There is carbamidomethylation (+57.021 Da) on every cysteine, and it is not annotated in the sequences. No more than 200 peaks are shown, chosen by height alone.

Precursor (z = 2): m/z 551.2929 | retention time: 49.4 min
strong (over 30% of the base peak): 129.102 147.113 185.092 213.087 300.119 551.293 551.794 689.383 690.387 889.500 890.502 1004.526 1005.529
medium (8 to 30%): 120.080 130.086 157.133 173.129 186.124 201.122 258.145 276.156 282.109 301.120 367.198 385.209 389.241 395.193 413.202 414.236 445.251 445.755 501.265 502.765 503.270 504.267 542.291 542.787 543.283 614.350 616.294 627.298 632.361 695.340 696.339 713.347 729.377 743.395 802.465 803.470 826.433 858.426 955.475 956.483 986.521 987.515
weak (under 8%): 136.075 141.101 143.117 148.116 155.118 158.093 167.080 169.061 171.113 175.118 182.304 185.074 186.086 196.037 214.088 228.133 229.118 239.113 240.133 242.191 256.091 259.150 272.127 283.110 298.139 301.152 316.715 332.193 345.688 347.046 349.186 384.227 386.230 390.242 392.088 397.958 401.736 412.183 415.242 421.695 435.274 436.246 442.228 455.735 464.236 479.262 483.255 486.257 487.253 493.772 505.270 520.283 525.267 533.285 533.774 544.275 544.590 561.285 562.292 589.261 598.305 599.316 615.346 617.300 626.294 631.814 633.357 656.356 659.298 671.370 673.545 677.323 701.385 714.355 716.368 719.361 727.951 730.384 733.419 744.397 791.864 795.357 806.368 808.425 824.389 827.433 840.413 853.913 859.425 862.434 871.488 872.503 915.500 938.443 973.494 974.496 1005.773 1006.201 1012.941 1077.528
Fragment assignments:
147.11: y1
276.16: y2
973.49: y7
487.25: y7++
689.38: b5
826.43: b6
955.48: b7
129.10: y1-H2O
130.09: y1-NH3
258.15: y2-H2O
671.37: b5-H2O
808.43: b6-H2O
938.44: b7-NH3
542.29: p-H2O++
542.79: p-NH3++
551.29: p++
120.08: imm(F)
148.12: y1 M+1
259.15: y2-H2O M+1
551.79: p++ M+1
690.39: b5 M+1
827.43: b6 M+1
956.48: b7 M+1
Top candidate: KFREQHEK (confidence 0.85)
Mods: none; Formula: C48H76N16O14; Precursor error: -1.3 ppm; Backbone bonds with an ion: 4 of 7; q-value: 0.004; Protein: RIKEN cDNA 1700013H16 gene (1700013H16Rik, Q9DAC5); Neutral mass: 1100.571 Da; Residues whose order the peaks leave open: F2-Q5

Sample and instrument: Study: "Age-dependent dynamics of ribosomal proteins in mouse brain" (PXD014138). Sample: Mus musculus. Conditions of this sample: strain: CD-1 IGS. Proteolysis: trypsin. The experiment used Orbitrap Fusion as its mass spectrometer.